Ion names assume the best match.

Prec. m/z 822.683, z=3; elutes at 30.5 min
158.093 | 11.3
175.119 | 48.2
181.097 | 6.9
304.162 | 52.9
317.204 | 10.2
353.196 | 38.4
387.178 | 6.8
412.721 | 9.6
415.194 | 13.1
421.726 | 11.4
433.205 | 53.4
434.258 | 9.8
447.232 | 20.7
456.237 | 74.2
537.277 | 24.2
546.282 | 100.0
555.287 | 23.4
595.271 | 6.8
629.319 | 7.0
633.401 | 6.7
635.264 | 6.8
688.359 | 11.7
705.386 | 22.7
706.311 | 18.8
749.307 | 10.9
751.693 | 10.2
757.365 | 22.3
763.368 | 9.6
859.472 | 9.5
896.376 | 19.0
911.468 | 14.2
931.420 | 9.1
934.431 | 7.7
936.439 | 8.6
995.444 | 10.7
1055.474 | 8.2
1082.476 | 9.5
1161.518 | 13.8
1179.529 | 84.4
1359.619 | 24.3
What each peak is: {"y1 +R": 175.119, "y2 +E": 304.162, "y3 +E": 433.205, "y5 +SD": 635.264, "y6 +N": 749.307, "y7 +F": 896.376, "y8 +V": 995.444, "y9 +S": 1082.476, "y10 +P": 1179.529, "b1 +(tmtpro)-E": 434.258, "b3 +RD": 705.386, "b3^2": 353.196, "b4^2 +H": 421.726, "y1-17": 158.093, "y3-18": 415.194, "y10-18": 1161.518, "y12-98": 1359.619, "b3-17": 688.359, "b4-18^2": 412.721, "b5-98": 911.468, "b5-98^2": 456.237, "b7-98^2": 595.271}
Candidates, best first:
1. (tmtpro)-ERDHS(ph)PT(ph)PSVFNSDEER (99%)
PTMs: a TMTpro tag on the N-terminus, phosphorylation on S5 and phosphorylation on T7
Molecular formula: C90[13C]7H151N27[15N]2O42P2
Matched intensity: 64%
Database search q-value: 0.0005
Protein: Pre-mRNA 3'-end-processing factor FIP1 (Fip1l1, Q9D824)
Residues: 475-491
Measured neutral mass: 2465.027 Da

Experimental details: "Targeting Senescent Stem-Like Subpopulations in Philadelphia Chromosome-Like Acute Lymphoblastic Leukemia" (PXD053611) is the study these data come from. This one is from Mus musculus. Sample conditions: run type: fraction series; material: leukemia cells from xenograft; health: CRLF2-rearranged Ph-like B-cell acute lymphoblastic leukemia; treatment: ruxolitinib in vivo; extract: TiO2 phosphopeptide enrichment; mixed channels: ruxolitinib 0, 3, 7, 28, 56 days in two xenograft models; fraction: 4. Proteolysis: trypsin. Note that the data were acquired on Q Exactive HF with HCD fragmentation.